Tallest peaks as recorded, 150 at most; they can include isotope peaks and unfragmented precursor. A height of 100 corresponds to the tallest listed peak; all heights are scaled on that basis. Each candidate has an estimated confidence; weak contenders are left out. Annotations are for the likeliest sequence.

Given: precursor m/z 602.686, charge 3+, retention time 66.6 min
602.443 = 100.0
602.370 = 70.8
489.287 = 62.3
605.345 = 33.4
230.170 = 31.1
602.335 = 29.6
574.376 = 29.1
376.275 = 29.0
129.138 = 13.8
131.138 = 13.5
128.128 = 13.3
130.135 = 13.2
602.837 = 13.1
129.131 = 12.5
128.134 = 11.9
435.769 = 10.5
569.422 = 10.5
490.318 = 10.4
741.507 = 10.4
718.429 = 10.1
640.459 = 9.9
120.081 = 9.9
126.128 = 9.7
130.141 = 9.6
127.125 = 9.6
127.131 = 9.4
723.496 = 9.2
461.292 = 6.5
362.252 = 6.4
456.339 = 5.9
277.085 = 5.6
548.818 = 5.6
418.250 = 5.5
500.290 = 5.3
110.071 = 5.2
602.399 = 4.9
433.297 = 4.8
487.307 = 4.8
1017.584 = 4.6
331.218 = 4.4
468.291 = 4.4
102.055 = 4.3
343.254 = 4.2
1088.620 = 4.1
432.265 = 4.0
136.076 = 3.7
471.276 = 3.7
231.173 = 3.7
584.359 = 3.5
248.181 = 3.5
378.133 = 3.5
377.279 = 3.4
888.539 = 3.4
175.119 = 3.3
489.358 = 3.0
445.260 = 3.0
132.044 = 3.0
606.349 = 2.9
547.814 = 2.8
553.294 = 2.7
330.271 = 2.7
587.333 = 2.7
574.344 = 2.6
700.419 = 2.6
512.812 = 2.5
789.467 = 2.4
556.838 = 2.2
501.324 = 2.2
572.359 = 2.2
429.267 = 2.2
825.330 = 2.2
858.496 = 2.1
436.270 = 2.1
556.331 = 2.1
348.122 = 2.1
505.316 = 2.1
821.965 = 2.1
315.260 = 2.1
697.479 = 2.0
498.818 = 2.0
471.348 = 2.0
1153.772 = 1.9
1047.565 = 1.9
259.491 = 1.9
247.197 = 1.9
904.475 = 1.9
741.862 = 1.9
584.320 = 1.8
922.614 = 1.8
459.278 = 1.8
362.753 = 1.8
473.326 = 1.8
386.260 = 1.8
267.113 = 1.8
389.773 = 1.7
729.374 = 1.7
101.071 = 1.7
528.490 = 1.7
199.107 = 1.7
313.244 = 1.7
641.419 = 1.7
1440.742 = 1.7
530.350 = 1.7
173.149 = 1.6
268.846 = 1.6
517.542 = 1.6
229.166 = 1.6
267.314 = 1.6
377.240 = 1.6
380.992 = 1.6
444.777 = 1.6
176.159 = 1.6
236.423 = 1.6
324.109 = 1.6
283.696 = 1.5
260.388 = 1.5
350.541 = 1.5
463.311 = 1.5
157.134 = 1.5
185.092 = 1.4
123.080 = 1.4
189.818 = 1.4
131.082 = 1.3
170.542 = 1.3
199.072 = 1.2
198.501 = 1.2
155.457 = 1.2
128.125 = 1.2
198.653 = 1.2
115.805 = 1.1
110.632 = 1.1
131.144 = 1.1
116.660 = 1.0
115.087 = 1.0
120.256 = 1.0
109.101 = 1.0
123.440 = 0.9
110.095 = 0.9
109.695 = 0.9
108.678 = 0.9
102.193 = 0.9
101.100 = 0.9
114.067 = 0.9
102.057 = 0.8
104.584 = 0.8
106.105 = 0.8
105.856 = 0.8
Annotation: 376.275: y(1), 433.297: y(2), 490.318: y(3), 605.345: y(4), 718.429: y(5), 789.467: y(6), 343.254: b(1), 456.339: b(2), 569.422: b(3), 640.459: b(4), 741.507: b(5), 888.539: b(6), 1017.584: b(7), 1088.620: b(8), 587.333: y(4)-H2O, 723.496: b(5)-H2O, 315.260: a(1), 348.122: internal M(ox)EA, 378.133: internal TM(ox)E, 102.055: E immonium, 230.170: whole tag, 126.128: reporter ion, 127.125: reporter ion, 127.131: reporter ion, 128.125: reporter ion, 128.128: reporter ion, 128.134: reporter ion, 129.131: reporter ion, 129.138: reporter ion, 130.135: reporter ion, 130.141: reporter ion, 131.138: reporter ion, 131.144: reporter ion, 231.173: whole tag M+1, 377.279: y(1) M+1, 606.349: y(4) M+1
Possible peptides:
#1 (tmt)-LLLATM(ox)EALN(deam)GGK(tmt) (0.99)
Formula: C74[13C]8H142N16[15N]2O24S; Monoisotopic mass: 1805.0374 Da; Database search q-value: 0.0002; Species: Mus musculus; Stretches of unproven order: none

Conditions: The sample originates from Mus musculus. Recorded for this sample: strain: C57BL/6J; material: quadriceps muscle; extract: TiO2 phosphopeptide enrichment (acetyl-lysine flow-through); sex: female; mixed groups: young, aged, aged + Corylin, pooled reference. The proteins were cleaved with trypsin. What were the spectra measured on? Orbitrap Fusion Lumos.